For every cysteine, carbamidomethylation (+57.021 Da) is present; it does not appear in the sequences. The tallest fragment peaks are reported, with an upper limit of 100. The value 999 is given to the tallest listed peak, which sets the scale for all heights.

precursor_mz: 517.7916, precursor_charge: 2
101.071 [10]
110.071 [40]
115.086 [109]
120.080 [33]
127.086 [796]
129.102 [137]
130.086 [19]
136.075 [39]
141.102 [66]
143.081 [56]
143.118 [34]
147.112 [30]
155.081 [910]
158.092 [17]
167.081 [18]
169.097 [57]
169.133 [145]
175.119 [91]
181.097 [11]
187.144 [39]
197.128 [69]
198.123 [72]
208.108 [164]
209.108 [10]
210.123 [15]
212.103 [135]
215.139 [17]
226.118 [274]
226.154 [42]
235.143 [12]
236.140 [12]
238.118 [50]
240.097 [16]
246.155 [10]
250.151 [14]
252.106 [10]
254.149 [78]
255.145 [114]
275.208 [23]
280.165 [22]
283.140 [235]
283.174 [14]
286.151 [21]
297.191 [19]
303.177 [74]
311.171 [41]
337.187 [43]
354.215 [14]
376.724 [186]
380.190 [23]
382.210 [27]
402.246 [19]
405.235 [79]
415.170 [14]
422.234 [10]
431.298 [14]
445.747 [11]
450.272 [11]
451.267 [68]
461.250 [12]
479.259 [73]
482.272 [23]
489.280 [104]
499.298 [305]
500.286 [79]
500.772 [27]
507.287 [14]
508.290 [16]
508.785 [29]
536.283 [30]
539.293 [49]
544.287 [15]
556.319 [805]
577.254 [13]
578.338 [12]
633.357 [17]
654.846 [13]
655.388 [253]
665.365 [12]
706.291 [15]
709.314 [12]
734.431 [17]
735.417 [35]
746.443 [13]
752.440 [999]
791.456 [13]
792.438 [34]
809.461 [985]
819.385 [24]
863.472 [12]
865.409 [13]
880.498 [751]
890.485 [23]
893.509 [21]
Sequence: GPAGPVGPVGAR, 99%
Calculated mass: 1033.5669 Da | Error: +1.7 ppm | Explained intensity: 85% | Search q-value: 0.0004 | Protein match: Collagen alpha-1(I) chain (COL1A1, P02452) | Protein positions: 1073-1084 | Order not shown by the fragments: none
Peak labels: {"y8+": 752.440, "y9+": 809.461, "b2+": 155.081, "y6+": 556.319, "a2+": 127.086, "y10+": 880.498, "y5+": 499.298, "b3+": 226.118, "y7+": 655.388, "b4+": 283.140, "y8++": 376.724, "b3-H2O+": 208.108, "int. PV-CO": 169.133, "a4+": 255.145, "y11++": 489.280, "y1+": 175.119, "y9++": 405.235, "int. GPV": 254.149, "y3+": 303.177, "b6+": 479.259, "a3+": 198.123, "int. PV": 197.128, "a6+": 451.267, "int. PA-CO": 141.102, "int. PA": 169.097, "y6-NH3+": 539.293, "int. GPVG": 311.171, "y8-NH3+": 735.417, "y9-NH3+": 792.438, "b7+": 536.283, "precursor-H2O++": 508.785, "b5+": 380.190, "y5-NH3+": 482.272, "y3-NH3+": 286.151, "y4+": 402.246, "y1-NH3+": 158.092, "a7+": 508.290, "b6-H2O+": 461.250, "y10-NH3+": 863.472, "int. PVGPV": 450.272, "y2+": 246.155}

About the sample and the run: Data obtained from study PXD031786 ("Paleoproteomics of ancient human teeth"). Taxonomy: Homo sapiens. Proteins briefly migrated on SDS-PAGE, excised as a single band, cysteines alkylated, trypsin digested; label-free shotgun LC-MS/MS on an Orbitrap Exploris 480. Cleaved with trypsin. Instrument for these spectra: Orbitrap Exploris 480.